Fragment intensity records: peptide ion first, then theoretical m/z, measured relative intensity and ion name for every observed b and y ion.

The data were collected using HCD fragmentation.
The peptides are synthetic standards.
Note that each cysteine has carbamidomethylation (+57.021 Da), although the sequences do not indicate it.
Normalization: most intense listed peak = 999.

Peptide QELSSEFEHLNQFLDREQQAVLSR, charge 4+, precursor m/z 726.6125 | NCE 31
175.119 80 y1
258.108 225 b2
262.151 35 y2
371.193 90 b3
375.235 66 y3
474.303 54 y4
543.804 216 y9 2+
545.341 70 y5
601.318 117 y10 2+
652.013 380 y16 3+
657.860 187 y11 2+
673.399 36 y6
695.027 50 y17 3+
731.394 301 y12 2+
744.050 271 y18 3+
787.065 177 y19 3+
795.423 233 y13 2+
801.458 49 y7
816.075 618 y20 3+
845.086 999 y21 3+
852.445 891 y14 2+
882.781 460 y22 3+
908.987 652 y15 2+
925.795 50 y23 3+
930.500 39 y8
977.516 360 y16 2+
1042.038 184 y17 2+
1115.572 131 y18 2+
1223.609 28 y20 2+

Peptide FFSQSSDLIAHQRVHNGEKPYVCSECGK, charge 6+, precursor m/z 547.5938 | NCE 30
147.113 328 y1
204.134 287 y2
290.623 67 y5 2+
295.144 995 b2
364.165 943 y3
370.639 110 y6 2+
382.176 373 b3
493.208 292 y4
510.235 313 b4
550.231 285 y9 2+
580.240 682 y5
597.267 241 b5
614.278 241 y10 2+
623.311 266 b16 3+
681.328 217 b12 2+
683.319 483 y17 3+
685.333 503 b18 3+
729.006 585 y18 3+
740.270 691 y6
752.685 999 y19 3+
764.332 226 y13 2+
790.379 448 y20 3+
839.339 248 y7
1099.455 222 y9

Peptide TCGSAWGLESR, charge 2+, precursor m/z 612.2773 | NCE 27
175.119 25 y1
262.086 405 b2
262.151 92 y2
319.107 71 b3
374.193 6 y6 2+
391.194 82 y3
406.139 55 b4
477.176 54 b5
504.278 45 y4
561.299 429 y5
561.753 118 y10 2+
663.255 38 b6
720.277 12 b7
747.378 400 y6
818.416 228 y7
833.361 4 b8
905.448 179 y8
962.469 999 y9
1122.500 22 y10

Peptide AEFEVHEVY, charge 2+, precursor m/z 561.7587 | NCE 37
182.081 851 y1
201.087 999 b2
281.150 45 y2
410.192 19 y3
477.198 301 b4
547.251 375 y4
576.266 121 b5
646.320 71 y5
775.362 68 y6
842.368 165 b7
922.430 101 y7